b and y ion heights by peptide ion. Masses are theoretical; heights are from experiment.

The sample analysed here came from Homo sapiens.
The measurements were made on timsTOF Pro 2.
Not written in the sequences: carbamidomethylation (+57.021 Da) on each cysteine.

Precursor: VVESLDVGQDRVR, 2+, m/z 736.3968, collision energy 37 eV
{328.187, 30} [b3]
{430.288, 65} [y3]
{528.303, 54} [b5]
{643.330, 100} [b6]
{730.395, 94} [y6]
{742.398, 54} [b7]
{799.420, 64} [b8]
{829.464, 25} [y7]
{927.478, 92} [b9]
{944.491, 60} [y8]
{1042.505, 39} [b10]
{1144.607, 14} [y10]
{1198.606, 42} [b11]
{1273.650, 34} [y11]
{1297.675, 12} [b12]

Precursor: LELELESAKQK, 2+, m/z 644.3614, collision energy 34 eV
{243.134, 57} [b2]
{356.218, 28} [b3]
{485.261, 38} [b4]
{598.345, 45} [b5]
{690.378, 73} [y6]
{727.387, 18} [b6]
{803.462, 100} [y7]
{814.419, 19} [b7]
{932.505, 62} [y8]
{1045.589, 65} [y9]
{1141.610, 5} [b10]
{1174.631, 26} [y10]

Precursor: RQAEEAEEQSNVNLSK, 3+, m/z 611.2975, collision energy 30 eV
{285.167, 15} [b2]
{337.695, 42} [y6²⁺]
{343.167, 34} [b6²⁺]
{347.229, 73} [y3]
{356.204, 44} [b3]
{407.688, 34} [b7²⁺]
{461.272, 60} [y4]
{472.209, 37} [b8²⁺]
{485.247, 69} [b4]
{509.762, 42} [y9²⁺]
{536.239, 37} [b9²⁺]
{560.340, 46} [y5]
{579.755, 38} [b10²⁺]
{614.289, 100} [b5]
{636.776, 48} [b11²⁺]
{674.383, 67} [y6]
{685.326, 75} [b6]
{686.310, 36} [b12²⁺]
{738.844, 42} [y13²⁺]
{761.415, 97} [y7]
{799.874, 45} [b14²⁺]
{814.369, 85} [b7]
{889.474, 93} [y8]
{943.412, 32} [b8]
{1018.516, 57} [y9]
{1071.470, 46} [b9]
{1147.559, 23} [y10]
{1158.502, 30} [b10]

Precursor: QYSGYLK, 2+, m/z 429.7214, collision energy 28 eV
{260.197, 41} [y2]
{423.260, 24} [y3]
{480.282, 32} [y4]
{567.314, 100} [y5]
{599.246, 12} [b5]
{730.377, 24} [y6]

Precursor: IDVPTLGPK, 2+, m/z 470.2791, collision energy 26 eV
{229.118, 38} [b2]
{301.187, 33} [y3]
{414.271, 32} [y4]
{515.319, 20} [y5]
{612.372, 100} [y6]
{639.371, 27} [b6]
{711.440, 36} [y7]
{826.467, 59} [y8]